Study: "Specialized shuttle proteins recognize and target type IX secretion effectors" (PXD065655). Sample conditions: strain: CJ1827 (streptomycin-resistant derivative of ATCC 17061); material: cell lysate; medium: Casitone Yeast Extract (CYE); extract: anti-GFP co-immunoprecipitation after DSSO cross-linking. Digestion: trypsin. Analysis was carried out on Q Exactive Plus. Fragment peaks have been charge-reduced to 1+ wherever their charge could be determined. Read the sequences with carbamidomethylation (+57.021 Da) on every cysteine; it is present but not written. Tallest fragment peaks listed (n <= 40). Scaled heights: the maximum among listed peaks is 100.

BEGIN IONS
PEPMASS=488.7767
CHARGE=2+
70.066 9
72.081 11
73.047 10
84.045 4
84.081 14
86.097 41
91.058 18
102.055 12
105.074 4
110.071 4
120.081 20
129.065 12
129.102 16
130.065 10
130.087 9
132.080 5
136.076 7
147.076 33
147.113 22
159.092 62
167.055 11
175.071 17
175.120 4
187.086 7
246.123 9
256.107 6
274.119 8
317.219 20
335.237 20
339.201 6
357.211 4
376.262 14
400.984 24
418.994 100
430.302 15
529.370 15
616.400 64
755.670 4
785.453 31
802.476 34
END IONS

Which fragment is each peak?
y1+ +K	147.11
y3+ +GL	317.22
y4+ +L	430.30
y5+ +V	529.37
y6+ +S	616.40
y7+ +W	802.48
b2+ +SS	175.07
y1-H2O+	129.10
y1-NH3+	130.09
y7-NH3+	785.45
a2+	147.08
internal SW-CO	246.12
internal SW-H2O	256.11
internal SW	274.12
internal SVLG	357.21
imm V	72.08
imm K-NH3	84.08
imm L/I	86.10
imm W	159.09

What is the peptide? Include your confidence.
SSWSVLGLK [99%]

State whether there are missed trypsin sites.
No missed cleavages.